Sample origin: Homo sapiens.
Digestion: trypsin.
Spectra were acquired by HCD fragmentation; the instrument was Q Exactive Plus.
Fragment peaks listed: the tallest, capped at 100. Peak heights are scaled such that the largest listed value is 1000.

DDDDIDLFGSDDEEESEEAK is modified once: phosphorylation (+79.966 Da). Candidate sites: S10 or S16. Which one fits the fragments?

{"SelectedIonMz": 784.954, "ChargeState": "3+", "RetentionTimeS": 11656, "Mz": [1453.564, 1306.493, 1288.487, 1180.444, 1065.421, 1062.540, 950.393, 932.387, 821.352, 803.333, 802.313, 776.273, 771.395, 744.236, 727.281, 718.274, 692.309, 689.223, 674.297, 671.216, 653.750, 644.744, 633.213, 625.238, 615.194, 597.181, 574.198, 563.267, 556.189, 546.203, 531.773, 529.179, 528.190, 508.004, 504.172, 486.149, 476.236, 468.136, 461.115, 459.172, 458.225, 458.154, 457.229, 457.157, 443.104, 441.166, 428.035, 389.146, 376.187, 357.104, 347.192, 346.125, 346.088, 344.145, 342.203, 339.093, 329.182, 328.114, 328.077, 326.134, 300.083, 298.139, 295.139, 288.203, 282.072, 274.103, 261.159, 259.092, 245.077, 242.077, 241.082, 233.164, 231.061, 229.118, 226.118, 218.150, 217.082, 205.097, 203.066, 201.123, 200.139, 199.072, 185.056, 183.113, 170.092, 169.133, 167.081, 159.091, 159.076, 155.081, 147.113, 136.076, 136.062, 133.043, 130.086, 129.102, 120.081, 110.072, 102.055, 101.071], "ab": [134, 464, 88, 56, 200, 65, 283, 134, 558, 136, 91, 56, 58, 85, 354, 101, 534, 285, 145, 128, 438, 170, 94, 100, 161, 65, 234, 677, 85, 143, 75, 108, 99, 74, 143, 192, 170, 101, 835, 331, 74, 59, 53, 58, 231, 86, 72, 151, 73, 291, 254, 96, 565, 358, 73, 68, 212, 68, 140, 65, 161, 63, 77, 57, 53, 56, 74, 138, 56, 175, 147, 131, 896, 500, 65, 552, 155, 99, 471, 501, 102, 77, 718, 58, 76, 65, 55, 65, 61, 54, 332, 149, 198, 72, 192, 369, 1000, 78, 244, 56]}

A modification at S10 accounts for y5 at 563.267, y6 at 692.309 and y7 at 821.352, whereas one at S16 does not. site: S10 | peptide: DDDDIDLFGS[Phospho]DDEEESEEAK.

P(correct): 0.99
Peaks accounted for:
m/z 102.055: imm(E)
m/z 120.081: imm(F)
m/z 129.102: y1-H2O
m/z 130.086: y1-NH3
m/z 147.113: y1
m/z 199.072: internal ES-H2O
m/z 200.139: y2-H2O
m/z 201.123: y2-NH3
m/z 203.066: a2
m/z 205.097: internal FG
m/z 217.082: internal ES
m/z 218.150: y2
m/z 229.118: internal DI
m/z 231.061: b2
m/z 233.164: internal LF-CO
m/z 241.082: internal EE-H2O
m/z 245.077: internal DE
m/z 259.092: internal EE
m/z 261.159: internal LF
m/z 328.077: b3-H2O
m/z 328.114: internal EES-H2O
m/z 329.182: y3-H2O
m/z 342.203: internal IDL
m/z 344.145: internal DDI
m/z 346.088: b3
m/z 346.125: internal EES
m/z 347.192: y3
m/z 376.187: internal DLF
m/z 443.104: b4-H2O
m/z 457.229: internal DIDL
m/z 458.225: y4-H2O
m/z 459.172: internal DDDI
m/z 461.115: b4
m/z 476.236: y4
m/z 546.203: a5
m/z 556.189: b5-H2O
m/z 563.267: y5
m/z 574.198: b5
m/z 625.238: y11-H3PO4²⁺
m/z 653.750: y12-H3PO4²⁺
m/z 671.216: b6-H2O
m/z 674.297: y6-H2O
m/z 689.223: b6
m/z 692.309: y6
m/z 727.281: y13-H3PO4²⁺
m/z 776.273: y13²⁺
m/z 802.313: b7
m/z 821.352: y7
m/z 932.387: y8-H2O
m/z 950.393: y8
m/z 1065.421: y9
m/z 1180.444: y10
m/z 1306.493: y12-H3PO4
m/z 1453.564: y13-H3PO4